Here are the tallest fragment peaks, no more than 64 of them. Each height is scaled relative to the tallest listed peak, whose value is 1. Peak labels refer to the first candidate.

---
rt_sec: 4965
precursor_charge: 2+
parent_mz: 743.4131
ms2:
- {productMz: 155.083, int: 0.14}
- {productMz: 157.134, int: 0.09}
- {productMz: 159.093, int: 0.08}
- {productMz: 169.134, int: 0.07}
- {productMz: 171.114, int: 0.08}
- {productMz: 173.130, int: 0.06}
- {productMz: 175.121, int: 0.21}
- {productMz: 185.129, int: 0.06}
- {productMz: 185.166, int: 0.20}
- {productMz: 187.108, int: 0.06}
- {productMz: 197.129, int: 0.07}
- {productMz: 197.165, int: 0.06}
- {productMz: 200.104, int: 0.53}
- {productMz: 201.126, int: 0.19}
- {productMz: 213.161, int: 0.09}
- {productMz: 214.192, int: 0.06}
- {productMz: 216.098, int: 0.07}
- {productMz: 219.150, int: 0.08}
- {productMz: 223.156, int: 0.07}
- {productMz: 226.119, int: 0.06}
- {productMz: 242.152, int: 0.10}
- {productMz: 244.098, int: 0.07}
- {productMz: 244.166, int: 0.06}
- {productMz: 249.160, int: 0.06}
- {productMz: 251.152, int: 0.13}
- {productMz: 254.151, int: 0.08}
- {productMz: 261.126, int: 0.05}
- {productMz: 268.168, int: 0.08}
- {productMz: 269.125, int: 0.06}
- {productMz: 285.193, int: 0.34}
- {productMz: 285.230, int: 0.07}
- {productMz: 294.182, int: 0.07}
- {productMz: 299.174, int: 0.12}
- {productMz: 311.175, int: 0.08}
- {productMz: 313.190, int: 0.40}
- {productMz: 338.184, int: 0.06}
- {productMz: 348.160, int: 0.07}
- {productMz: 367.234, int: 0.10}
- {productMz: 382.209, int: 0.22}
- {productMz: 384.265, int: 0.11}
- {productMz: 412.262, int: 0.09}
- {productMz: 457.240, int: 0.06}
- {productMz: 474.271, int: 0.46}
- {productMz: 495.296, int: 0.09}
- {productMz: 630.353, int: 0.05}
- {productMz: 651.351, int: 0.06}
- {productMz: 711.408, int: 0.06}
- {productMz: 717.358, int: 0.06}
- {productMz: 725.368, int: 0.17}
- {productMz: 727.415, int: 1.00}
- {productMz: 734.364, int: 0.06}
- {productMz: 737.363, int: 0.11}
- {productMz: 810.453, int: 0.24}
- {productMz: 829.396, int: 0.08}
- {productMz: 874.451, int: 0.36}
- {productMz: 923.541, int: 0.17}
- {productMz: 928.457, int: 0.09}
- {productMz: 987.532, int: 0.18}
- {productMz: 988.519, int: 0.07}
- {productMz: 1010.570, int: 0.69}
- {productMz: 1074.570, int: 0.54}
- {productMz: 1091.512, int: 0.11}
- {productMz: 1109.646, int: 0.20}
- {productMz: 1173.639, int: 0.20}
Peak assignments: [(175.12, "y1 +R"), (474.27, "y4 +PTT"), (727.42, "y7 +PGV"), (874.45, "y8 +M[Oxidation]"), (987.53, "y9 +I"), (1074.57, "y10 +S"), (1173.64, "y11 +V"), (200.10, "b3 +AGA"), (313.19, "b4 +L"), (412.26, "b5 +V"), (457.24, "y4-NH3"), (810.45, "y8-CH4SO"), (923.54, "y9-CH4SO"), (1010.57, "y10-CH4SO"), (1109.65, "y11-CH4SO"), (285.19, "a4"), (384.27, "a5"), (155.08, "int PG"), (157.13, "int AL-CO"), (169.13, "int VP-CO"), (173.13, "int SI-CO"), (185.13, "int AL"), (185.17, "int LV-CO"), (187.11, "int VS"), (197.13, "int VP"), (201.13, "int SI"), (213.16, "int LV"), (242.15, "int GAL"), (254.15, "int PGV"), (261.13, "int IM[Oxidation]"), (348.16, "int SIM[Oxidation]")]
Assignment: AGALVSIM[Oxidation]PGVPTTR [very strong]
Modifications: oxidation on M8 | Mass error: +6.4 ppm | Cleavages seen: 8 of 14 | Order not fixed by the main ion series: A1-A3, P9-V11, P12-T14

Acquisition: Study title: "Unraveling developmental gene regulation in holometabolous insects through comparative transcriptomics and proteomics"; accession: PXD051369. Organism: Bombyx mori. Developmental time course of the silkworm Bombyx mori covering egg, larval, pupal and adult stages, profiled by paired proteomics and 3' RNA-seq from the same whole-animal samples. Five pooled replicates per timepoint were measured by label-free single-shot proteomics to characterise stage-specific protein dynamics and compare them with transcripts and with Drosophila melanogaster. Sample conditions: material: whole animal; time: egg, freshly laid (white); stage: egg. Protein digestion was performed with trypsin. For these measurements the instrument was Orbitrap Exploris 480 and fragmentation was done by HCD.